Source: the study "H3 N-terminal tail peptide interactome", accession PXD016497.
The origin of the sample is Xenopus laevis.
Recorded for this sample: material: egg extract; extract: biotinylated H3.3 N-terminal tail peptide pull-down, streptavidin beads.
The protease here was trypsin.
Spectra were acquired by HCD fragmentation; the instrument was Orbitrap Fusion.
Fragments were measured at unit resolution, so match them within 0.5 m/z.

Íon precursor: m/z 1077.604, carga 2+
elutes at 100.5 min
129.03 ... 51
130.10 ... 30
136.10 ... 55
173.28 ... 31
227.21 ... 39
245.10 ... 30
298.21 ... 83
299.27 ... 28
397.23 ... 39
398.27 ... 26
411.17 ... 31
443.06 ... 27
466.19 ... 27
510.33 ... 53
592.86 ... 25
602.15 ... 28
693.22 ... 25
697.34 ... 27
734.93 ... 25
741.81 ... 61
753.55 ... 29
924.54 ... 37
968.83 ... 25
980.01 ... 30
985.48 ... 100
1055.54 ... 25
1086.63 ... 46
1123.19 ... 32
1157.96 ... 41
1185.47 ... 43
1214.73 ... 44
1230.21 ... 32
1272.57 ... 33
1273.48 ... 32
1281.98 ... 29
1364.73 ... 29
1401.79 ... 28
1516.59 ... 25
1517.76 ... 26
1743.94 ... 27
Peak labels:
y9	985.48
y10 +T	1086.63
y11 +V	1185.47
y12 +S	1272.57
y13 +E	1401.79
y14 +D	1516.59
y16 +VQ	1743.94
b2 +LL	227.21
b3 +A	298.21
b4 +L	411.17
b5 +V	510.33
b7 +QD	753.55
y1-H2O	129.03
y12 13C	1273.48
y14 13C	1517.76
Likeliest peptide: LLALVQDESVTGLAQELVQK (confidence 99%)
Modifications: none
Chemical formula: C95H164N24O32
Bonds covered: 10 of 19
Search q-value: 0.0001
From protein: C3H1-type domain-containing protein (zc3h7b.L, A0A974D733)
Location: 145-164
Taxon: Xenopus laevis
Observed mass: 2153.193 Da
Order taken from the database: G12-K20